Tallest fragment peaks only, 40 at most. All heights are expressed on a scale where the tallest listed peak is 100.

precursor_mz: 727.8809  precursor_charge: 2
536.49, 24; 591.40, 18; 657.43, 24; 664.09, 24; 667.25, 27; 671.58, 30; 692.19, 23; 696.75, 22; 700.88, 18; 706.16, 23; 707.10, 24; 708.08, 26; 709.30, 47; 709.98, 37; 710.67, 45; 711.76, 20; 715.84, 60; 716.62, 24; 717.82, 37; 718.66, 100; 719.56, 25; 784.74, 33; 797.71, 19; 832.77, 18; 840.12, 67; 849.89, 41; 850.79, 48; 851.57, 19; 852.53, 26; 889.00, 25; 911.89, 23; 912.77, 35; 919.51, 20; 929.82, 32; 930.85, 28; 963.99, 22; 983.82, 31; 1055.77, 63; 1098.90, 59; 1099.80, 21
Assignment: GADLDAQFTYLLK, very high, 99%
Mods: none | Elemental formula: C67H103N15O21 | Calculated mass: 1453.7453 Da | Precursor mass error: +1.3 ppm | Explained intensity: 21% | Bonds covered: 6 of 12 | Neutral mass: 1453.747 Da | Residues whose order the peaks leave open: G1-A2, D3-L4, F8-T9, Y10-K13
What each peak is:
y4 536.49
y11++ 664.09
b7 671.58
y6 784.74
y7 912.77
b9 919.51
y8 983.82
y9 1098.90
y9 isotope 1099.80

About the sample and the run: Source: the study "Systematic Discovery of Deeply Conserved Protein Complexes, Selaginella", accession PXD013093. organism=Selaginella moellendorffii. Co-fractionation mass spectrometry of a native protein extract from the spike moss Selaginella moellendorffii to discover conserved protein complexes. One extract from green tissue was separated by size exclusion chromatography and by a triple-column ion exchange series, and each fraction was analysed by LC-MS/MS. Conditions of this sample: run type: fraction series; material: green tissue; extract: native protein extract, size exclusion chromatography; fraction: SEC fraction 12. For digestion, trypsin was used. Run on Orbitrap Fusion Lumos. Fragment m/z values are accurate only to about 0.5.